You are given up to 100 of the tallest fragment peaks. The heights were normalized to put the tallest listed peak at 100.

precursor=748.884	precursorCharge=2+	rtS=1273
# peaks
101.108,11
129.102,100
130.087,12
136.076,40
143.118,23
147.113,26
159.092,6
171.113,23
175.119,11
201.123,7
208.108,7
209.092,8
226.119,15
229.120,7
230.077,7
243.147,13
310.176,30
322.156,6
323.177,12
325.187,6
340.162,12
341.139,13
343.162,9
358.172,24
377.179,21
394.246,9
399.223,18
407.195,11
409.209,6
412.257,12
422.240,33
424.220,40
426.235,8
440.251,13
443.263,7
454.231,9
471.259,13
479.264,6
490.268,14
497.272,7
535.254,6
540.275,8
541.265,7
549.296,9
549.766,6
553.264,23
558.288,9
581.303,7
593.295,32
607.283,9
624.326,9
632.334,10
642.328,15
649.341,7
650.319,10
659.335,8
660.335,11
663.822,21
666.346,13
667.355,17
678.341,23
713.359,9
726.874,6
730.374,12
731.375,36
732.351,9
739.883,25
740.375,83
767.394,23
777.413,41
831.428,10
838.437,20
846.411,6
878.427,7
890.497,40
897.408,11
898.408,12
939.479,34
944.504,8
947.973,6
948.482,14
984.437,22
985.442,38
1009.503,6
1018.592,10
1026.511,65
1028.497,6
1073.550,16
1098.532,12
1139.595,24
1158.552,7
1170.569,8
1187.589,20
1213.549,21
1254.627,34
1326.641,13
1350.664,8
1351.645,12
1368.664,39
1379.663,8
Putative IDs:
* KNDLSTATLENYK - 0.99
PTMs: none
Molecular formula: C64H105N17O24
Calculated monoisotopic mass: 1495.7518 Da
Backbone bonds with an ion: 12 of 12
From protein: Thiol peroxidase (tpx, F0RDA7)
Organism: Cellulophaga lytica
Termini: one end was not made by the enzyme
Order not fixed by the main ion series: none
Labelled peaks: 101.108 a1; 129.102 y1-H2O; 130.087 y1-NH3; 136.076 immonium Y; 147.113 y1; 201.123 LS internal; 226.119 b2-NH3; 229.120 DL internal; 230.077 ND internal; 243.147 b2; 310.176 y2; 340.162 b3-H2O; 343.162 NDL internal; 358.172 b3; 407.195 y3-NH3; 424.220 y3; 443.263 a4; 454.231 b4-NH3; 471.259 b4; 535.254 y4-H2O; 540.275 b5-H2O; 541.265 b5-NH3; 553.264 y4; 558.288 b5; 659.335 b6; 666.346 y5; 730.374 b7; 739.883 prec-H2O++; 740.375 prec-NH3++; 767.394 y6; 831.428 b8; 838.437 y7; 939.479 y8; 944.504 b9; 1026.511 y9; 1073.550 b10; 1139.595 y10; 1170.569 b11-NH3; 1187.589 b11; 1254.627 y11; 1350.664 b12; 1351.645 y12-NH3; 1368.664 y12

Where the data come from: Species in the dataset: Cellulophaga lytica and Pseudosulfitobacter pseudonitzschiae. Conditions of this sample: material: cells from agar colonies; medium: RMAR agar (1.2% agar). The peptides come from proteins digested with trypsin. Peptides were fragmented with HCD and the spectra were recorded on Orbitrap Exploris 480.